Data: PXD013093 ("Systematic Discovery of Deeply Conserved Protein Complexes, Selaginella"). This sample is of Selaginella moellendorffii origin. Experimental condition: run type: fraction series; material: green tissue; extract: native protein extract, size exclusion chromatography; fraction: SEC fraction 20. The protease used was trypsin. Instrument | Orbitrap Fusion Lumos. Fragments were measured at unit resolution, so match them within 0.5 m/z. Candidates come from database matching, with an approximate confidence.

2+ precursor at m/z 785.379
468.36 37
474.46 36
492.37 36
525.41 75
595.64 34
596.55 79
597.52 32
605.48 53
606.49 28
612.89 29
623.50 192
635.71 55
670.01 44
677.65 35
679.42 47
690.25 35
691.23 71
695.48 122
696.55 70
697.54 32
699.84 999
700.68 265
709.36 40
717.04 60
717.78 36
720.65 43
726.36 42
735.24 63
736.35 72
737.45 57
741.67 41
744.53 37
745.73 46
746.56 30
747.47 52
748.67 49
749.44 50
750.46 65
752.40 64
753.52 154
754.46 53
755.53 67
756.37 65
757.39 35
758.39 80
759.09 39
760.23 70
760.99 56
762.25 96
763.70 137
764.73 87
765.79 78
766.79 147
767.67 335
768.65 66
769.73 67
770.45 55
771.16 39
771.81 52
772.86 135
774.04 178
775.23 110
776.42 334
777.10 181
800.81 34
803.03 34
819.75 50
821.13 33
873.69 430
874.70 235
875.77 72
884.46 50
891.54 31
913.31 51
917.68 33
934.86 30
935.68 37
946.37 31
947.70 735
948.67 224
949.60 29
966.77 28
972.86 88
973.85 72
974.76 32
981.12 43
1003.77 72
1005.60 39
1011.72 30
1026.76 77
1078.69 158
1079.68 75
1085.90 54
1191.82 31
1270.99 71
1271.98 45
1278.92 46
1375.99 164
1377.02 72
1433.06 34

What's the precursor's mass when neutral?
Applying (m/z − 1.00728) × 2 yields 1568.743 Da.

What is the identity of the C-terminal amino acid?
Arginine [R].

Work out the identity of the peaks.
| m/z | ion |
|---|---|
| 947.70 | y9 |
| 1078.69 | y10 |
| 1191.82 | y11 |
| 1278.92 | y12 |
| 1375.99 | y13 |
| 492.37 | b5 |
| 623.50 | b6 |
| 720.65 | b7 |
| 935.68 | b10 |
| 605.48 | b6-H2O |
| 917.68 | b10-H2O |
| 776.42 | precursor-H2O++ |
| 606.49 | b6-H2O iso1 |
| 948.67 | y9 iso1 |
| 1079.68 | y10 iso1 |
| 1377.02 | y13 iso1 |

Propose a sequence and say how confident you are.
HGPSLMPGGTPEAYR (confidence 99%)